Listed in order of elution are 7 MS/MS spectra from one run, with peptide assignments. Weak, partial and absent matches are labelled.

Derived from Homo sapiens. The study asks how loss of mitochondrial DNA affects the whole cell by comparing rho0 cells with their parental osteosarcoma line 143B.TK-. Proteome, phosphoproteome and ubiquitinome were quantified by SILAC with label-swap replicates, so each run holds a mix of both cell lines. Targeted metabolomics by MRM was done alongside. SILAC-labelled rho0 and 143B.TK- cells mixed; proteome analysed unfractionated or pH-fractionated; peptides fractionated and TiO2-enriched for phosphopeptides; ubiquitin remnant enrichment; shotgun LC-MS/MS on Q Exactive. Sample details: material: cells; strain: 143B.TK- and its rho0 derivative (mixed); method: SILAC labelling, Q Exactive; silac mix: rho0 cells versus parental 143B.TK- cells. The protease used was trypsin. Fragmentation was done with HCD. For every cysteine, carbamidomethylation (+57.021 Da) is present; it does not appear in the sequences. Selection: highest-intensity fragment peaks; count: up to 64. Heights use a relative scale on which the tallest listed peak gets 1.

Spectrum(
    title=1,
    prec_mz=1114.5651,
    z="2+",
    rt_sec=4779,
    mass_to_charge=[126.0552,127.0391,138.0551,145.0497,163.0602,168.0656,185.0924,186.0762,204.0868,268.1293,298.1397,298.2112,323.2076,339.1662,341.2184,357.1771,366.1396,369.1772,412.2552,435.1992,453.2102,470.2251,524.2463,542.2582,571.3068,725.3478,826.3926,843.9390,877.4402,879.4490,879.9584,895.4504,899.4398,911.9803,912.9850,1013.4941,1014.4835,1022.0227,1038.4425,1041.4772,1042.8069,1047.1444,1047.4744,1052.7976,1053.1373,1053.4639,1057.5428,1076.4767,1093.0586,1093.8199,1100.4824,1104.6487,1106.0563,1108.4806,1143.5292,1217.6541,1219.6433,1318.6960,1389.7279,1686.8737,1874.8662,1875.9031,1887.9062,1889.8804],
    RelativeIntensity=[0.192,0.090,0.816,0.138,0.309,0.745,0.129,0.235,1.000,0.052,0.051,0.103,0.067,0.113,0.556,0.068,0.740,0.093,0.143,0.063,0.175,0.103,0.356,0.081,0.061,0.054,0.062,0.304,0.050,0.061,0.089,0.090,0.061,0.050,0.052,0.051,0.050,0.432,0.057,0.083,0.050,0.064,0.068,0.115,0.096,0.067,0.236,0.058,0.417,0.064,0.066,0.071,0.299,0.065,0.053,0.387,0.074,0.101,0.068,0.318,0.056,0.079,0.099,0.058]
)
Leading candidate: [+43.0058]-AAPSTAPAEATPPKPGEAEAPPK, 0.90
Modifications: carbamylation on the N-terminus | Bond coverage: 10 of 22 | Protein's organism: Homo sapiens
What each peak is: 298.14 int. PAE; 323.21 y3-H2O; 341.22 y3; 357.18 int. APST; 369.18 int. APAE; 412.26 y4; 453.21 b5-H2O; 470.23 int. PAEAT; 524.25 b6-H2O; 542.26 b6; 843.94 y17++; 877.44 y9-H2O; 879.45 y18++; 879.96 y18++ 13C; 895.45 y9; 1022.02 y21++; 1057.54 y22++; 1106.06 prec-NH3++; 1217.65 y12; 1318.70 y13; 1389.73 y14; 1686.87 y17; 1887.91 b20

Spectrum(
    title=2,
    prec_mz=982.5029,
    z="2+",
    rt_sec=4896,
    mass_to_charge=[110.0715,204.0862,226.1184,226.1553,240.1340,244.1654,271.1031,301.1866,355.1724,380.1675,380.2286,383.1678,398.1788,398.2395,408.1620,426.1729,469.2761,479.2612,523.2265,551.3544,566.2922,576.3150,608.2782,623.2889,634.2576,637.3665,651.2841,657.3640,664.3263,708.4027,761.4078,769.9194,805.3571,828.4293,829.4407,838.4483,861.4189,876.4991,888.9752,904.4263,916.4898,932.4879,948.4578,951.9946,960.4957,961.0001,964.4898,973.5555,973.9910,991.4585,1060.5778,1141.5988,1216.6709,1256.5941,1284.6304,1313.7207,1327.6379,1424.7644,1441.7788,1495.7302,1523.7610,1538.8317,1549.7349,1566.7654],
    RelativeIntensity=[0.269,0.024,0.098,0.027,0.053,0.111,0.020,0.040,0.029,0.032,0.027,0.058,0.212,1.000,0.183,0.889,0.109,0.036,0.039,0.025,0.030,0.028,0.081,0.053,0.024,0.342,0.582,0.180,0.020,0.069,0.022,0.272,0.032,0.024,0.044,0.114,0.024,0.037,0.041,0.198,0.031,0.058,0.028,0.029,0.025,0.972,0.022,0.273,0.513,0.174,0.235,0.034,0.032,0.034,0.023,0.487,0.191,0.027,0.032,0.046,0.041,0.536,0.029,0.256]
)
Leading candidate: [+43.0058]-GSTHPQPGVSPPAAPAAPGPK, 0.99
Modifications: carbamylation on the N-terminus | Bond coverage: 17 of 20 | Protein's organism: Homo sapiens
What each peak is: 110.07 imm H; 226.12 int. PQ; 226.16 y2-H2O; 240.13 int. PAA; 244.17 y2; 271.10 b3-H2O; 301.19 y3; 380.23 y4-H2O; 398.18 a4; 398.24 y4; 408.16 b4-H2O; 426.17 b4; 469.28 y5; 479.26 int. PQPGV; 523.23 b5; 566.29 int. PQPGVS; 623.29 a6; 634.26 b6-NH3; 637.37 y7; 651.28 b6; 657.36 y15++; 664.33 b14++; 708.40 y8; 761.41 y17-NH3++; 769.92 y17++; 805.36 b8; 829.44 y18-H2O++; 838.45 y18++; 876.50 y10; 888.98 y19++; 904.43 b9; 932.49 y20++; 973.99 prec-NH3++; 991.46 b10; 1060.58 y12; 1216.67 y14; 1256.59 b13; 1313.72 y15; 1327.64 b14; 1424.76 y16-NH3; 1441.78 y16; 1495.73 b16; 1538.83 y17; 1549.73 b17-NH3; 1566.77 b17

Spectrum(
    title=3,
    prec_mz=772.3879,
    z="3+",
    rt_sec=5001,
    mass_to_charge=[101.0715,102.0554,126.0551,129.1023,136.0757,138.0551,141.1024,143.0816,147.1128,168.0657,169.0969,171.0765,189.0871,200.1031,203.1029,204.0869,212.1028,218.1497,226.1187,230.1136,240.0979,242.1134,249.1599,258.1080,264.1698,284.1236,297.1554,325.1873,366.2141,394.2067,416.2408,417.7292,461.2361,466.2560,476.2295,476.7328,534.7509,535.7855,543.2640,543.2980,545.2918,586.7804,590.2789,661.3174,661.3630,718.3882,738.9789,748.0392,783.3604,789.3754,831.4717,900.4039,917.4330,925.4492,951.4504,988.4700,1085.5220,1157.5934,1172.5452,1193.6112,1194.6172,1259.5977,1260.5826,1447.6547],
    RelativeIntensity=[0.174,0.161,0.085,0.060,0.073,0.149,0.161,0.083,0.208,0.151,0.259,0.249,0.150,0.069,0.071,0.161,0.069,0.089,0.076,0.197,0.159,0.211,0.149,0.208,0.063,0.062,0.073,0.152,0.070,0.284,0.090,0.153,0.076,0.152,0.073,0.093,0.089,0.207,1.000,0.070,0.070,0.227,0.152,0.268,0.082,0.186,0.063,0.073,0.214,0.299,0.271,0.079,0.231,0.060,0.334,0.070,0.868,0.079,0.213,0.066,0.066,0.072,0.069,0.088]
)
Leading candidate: LGSTAPQVLSTSSPAQQAENEAK picked at isotope +1, 0.85; else anything else, 0.15
Modifications: none | Bond coverage: 12 of 22 | Protein's organism: Homo sapiens
What each peak is: 101.07 imm Q; 102.06 imm E; 129.10 y1-H2O; 147.11 y1; 218.15 y2; 297.16 int. APQ; 325.19 int. PQV; 461.24 y4; 534.75 y10-NH3++; 543.26 y10++; 586.78 y11++; 590.28 y5; 661.32 y6; 789.38 y7; 900.40 y8-NH3; 917.43 y8; 988.47 y9; 1085.52 y10; 1172.55 y11; 1259.60 y12; 1447.65 y14

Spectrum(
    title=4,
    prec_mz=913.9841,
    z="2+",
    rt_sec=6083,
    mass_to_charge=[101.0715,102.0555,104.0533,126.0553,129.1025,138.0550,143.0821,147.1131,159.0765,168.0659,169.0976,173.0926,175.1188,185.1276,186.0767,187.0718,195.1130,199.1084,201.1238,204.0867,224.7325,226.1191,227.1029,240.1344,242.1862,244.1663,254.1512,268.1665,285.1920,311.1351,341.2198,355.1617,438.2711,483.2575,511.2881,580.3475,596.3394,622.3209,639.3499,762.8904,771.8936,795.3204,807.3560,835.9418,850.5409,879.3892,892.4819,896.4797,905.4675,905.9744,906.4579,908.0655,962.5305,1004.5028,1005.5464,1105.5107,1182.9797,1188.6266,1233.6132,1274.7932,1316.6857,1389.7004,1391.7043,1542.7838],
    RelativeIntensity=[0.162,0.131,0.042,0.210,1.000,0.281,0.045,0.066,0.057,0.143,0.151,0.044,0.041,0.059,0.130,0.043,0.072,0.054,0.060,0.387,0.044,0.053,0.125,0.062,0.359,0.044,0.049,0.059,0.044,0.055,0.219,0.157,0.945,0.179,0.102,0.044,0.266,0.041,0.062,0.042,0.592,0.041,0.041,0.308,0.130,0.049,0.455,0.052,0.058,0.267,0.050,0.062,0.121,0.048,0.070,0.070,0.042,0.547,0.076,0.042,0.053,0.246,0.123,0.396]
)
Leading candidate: [+43.0058]-LKPEGAPEPEGVAAPPPK, 0.99
Modifications: carbamylation on the N-terminus | Bond coverage: 10 of 17 | Protein's organism: Homo sapiens
What each peak is: 102.06 imm E; 129.10 a1; 143.08 int. AA; 147.11 y1; 159.08 int. EG-CO; 169.10 int. AP; 187.07 int. EG; 195.11 int. PP; 199.11 int. PE-CO; 226.12 int. GAP; 227.10 int. PE; 240.13 int. AAP; 244.17 y2; 268.17 b2-NH3; 285.19 b2; 341.22 y3; 355.16 int. PEGA; 438.27 y4; 511.29 b4; 580.35 y6; 622.32 b6-NH3; 639.35 b6; 762.89 y16-H2O++; 771.89 y16++; 835.94 y17++; 905.47 prec-NH3++; 962.53 y10; 1188.63 y12; 1316.69 y14; 1389.70 b14; 1542.78 y16

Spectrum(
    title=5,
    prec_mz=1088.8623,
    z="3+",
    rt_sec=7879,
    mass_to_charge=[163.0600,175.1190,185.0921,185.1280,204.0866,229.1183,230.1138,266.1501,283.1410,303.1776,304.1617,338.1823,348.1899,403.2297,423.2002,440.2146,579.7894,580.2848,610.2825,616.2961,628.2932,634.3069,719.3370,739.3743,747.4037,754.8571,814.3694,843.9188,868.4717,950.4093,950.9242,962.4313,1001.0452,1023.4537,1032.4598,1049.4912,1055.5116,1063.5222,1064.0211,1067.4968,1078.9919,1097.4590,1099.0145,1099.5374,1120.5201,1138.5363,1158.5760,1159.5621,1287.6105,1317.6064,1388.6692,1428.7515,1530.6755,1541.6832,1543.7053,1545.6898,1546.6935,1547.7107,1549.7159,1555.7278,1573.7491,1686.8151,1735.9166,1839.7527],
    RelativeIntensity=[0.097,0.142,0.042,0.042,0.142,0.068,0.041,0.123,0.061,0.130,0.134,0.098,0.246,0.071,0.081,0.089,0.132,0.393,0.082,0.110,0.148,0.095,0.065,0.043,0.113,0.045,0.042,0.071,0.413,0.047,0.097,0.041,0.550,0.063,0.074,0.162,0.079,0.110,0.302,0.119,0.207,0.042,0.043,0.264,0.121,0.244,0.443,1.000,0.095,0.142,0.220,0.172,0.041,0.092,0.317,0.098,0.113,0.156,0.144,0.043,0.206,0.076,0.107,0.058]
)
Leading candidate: ISNSATYSGSVAPANSALGQTQPSDQDTLVQ[+0.9840]R, 0.80; else anything else, 0.20
What each peak is: 175.12 y1; 185.09 int. PS; 185.13 int. AL; 229.12 int. VQ[+0.9840]; 230.11 int. QT; 283.14 int. PAN; 304.16 y2; 403.23 y3; 580.28 y10++; 719.34 b7-H2O; 843.92 y15++; 1049.49 b11-H2O; 1055.51 y20-NH3++; 1064.02 y20++; 1067.50 b11; 1099.54 y21++; 1120.52 b12-H2O; 1138.54 b12; 1159.56 y10; 1287.61 y11; 1388.67 y12; 1555.73 y14-H2O; 1573.75 y14; 1686.82 y15

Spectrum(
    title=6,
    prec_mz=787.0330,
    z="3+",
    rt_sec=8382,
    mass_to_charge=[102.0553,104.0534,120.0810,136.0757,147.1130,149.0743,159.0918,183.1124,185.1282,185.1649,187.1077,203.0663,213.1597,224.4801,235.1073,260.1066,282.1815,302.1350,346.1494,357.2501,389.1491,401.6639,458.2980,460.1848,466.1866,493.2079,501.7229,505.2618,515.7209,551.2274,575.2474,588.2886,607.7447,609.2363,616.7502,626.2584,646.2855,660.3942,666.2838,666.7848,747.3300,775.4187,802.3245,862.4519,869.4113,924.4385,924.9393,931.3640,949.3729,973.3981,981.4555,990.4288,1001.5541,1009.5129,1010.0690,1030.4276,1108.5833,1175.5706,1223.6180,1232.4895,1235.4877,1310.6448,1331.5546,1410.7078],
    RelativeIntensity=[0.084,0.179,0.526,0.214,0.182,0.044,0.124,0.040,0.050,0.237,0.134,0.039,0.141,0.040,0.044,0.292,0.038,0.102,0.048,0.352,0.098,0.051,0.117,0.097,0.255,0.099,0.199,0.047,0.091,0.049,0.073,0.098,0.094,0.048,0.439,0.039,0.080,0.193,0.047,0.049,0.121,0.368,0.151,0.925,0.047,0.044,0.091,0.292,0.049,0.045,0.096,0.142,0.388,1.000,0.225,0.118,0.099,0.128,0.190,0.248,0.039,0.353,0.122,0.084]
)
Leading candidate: MQEAMTQEVSDVFSDTTTPIK picked at isotope +1, 0.90
Modifications: none | Bond coverage: 14 of 20 | Protein's organism: Homo sapiens
What each peak is: 102.06 imm E; 104.05 imm M; 120.08 imm F; 147.11 y1; 187.11 int. VS; 203.07 int. SD; 235.11 int. FS; 260.11 b2; 302.14 int. VSD; 357.25 y3; 389.15 b3; 458.30 y4; 460.18 b4; 505.26 y9++; 660.39 y6; 775.42 y7; 802.32 b7-H2O; 862.45 y8; 931.36 b8-H2O; 949.37 b8; 1009.51 y9; 1030.43 b9-H2O; 1108.58 y10; 1223.62 y11; 1232.49 b11-H2O; 1310.64 y12; 1331.55 b12-H2O

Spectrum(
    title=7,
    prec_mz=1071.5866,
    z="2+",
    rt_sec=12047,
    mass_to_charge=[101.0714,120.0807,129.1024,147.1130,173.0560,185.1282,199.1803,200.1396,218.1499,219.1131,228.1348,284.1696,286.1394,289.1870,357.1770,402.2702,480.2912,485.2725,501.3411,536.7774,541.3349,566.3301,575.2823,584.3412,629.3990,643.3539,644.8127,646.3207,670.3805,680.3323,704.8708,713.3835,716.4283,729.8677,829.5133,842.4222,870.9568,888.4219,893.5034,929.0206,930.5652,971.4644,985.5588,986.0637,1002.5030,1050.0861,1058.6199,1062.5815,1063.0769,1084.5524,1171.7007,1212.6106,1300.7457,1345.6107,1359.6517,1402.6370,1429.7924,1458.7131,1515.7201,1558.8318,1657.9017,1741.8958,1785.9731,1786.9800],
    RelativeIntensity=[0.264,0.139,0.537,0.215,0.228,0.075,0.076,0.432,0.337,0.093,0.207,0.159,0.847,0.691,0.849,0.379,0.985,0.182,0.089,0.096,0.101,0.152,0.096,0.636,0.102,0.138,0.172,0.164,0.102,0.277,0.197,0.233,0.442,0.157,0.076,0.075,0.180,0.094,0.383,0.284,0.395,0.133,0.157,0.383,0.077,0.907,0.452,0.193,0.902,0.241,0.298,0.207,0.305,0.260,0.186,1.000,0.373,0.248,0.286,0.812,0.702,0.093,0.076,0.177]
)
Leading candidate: [+43.0058]-ELAKVEEEIQTLSQVLAAK, 0.99
Modifications: carbamylation on the N-terminus | Bond coverage: 18 of 18 | Protein's organism: Homo sapiens
What each peak is: 101.07 imm Q; 129.10 y1-H2O; 147.11 y1; 173.06 b1; 185.13 int. LA; 200.14 y2-H2O; 218.15 y2; 228.13 int. QV; 286.14 b2; 289.19 y3; 357.18 b3; 402.27 y4; 485.27 b4; 501.34 y5; 566.33 b5-H2O; 584.34 b5; 629.40 y6; 704.87 b12-H2O++; 713.38 b6; 716.43 y7; 829.51 y8; 842.42 b7; 870.96 b15++; 893.50 y16++; 929.02 y17++; 930.57 y9; 971.46 b8; 985.56 y18++; 1058.62 y10; 1062.58 prec-H2O++; 1063.08 prec-NH3++; 1084.55 b9; 1171.70 y11; 1212.61 b10; 1300.75 y12; 1429.79 y13; 1558.83 y14; 1657.90 y15